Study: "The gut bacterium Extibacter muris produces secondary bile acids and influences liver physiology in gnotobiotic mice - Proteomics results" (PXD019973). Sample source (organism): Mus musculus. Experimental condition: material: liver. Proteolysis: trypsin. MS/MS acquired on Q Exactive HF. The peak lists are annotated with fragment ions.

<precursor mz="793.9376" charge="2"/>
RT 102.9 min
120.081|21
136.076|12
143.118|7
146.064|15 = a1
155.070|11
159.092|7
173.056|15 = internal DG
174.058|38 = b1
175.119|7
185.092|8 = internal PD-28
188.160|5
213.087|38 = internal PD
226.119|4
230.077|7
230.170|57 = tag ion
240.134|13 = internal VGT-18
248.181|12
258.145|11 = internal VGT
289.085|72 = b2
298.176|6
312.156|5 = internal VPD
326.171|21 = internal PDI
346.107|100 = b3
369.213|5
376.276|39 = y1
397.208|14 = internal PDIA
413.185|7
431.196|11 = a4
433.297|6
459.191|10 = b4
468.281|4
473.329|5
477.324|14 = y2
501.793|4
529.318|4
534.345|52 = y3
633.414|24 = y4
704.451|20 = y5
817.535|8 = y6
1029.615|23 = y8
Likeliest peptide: (+42.01)-MDGIVPDIAVGTK(+229.16) - near certain, 99%
Modifications: acetylation on the N-terminus and a TMT 6/10/11-plex tag on K13
Elemental formula: C67[13C]4H120N15[15N]O22S
Error: +1.1 ppm
Intensity explained: 82%
Backbone bonds with an ion: 11 of 12
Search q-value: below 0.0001
Source protein: Polypyrimidine tract-binding protein 1 (Ptbp1, P17225)
Protein positions: 1-13
Order taken from the database: P6-D7